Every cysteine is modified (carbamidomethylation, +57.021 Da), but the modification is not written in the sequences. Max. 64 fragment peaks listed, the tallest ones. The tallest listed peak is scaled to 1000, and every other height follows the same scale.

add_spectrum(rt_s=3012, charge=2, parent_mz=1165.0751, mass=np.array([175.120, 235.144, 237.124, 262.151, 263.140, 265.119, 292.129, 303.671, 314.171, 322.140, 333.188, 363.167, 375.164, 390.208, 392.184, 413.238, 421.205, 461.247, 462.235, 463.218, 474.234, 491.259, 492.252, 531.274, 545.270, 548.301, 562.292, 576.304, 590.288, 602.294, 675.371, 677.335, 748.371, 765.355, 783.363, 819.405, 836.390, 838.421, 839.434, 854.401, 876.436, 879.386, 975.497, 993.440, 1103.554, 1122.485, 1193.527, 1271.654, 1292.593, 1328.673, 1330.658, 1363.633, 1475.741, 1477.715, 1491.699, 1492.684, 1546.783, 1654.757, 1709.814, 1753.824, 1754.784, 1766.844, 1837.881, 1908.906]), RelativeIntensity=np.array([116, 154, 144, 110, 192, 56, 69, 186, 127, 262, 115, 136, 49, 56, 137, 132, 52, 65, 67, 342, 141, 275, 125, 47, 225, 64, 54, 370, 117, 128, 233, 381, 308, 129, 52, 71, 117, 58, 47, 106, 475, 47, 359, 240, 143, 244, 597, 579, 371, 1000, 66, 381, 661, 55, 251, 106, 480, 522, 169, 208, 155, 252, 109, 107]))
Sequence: YVEALVYQAVAENMASEQSAR 90%
PTMs: none
Mass error: +12.9 ppm
Share of listed intensity explained: 45%
Cleavages seen: 18 of 20
Precursor neutral mass: 2328.136 Da
Peak labels:
m/z 175.12: y1
m/z 333.19: y3
m/z 461.25: y4
m/z 590.29: y5
m/z 677.34: y6
m/z 748.37: y7
m/z 879.39: y8
m/z 993.44: y9
m/z 1122.49: y10
m/z 1193.53: y11
m/z 1292.59: y12
m/z 1363.63: y13
m/z 1491.70: y14
m/z 1654.76: y15
m/z 1753.82: y16
m/z 263.14: b2
m/z 392.18: b3
m/z 463.22: b4
m/z 576.30: b5
m/z 675.37: b6
m/z 235.14: a2
m/z 292.13: internal YQ
m/z 314.17: internal EAL
m/z 363.17: internal YQA
m/z 413.24: internal VEAL
m/z 462.24: internal VYQA

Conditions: The biological material was derived from Burkholderia sp. H5.7(2011). The sample: strain: SRS-46; genome: SAMN08567954; material: cells; treatment: untreated (no uranium); dose: 0 µM uranium; time: 1 day; medium: 4 M medium with 0.04% yeast extract. The protease used was trypsin. Data were collected on Q Exactive.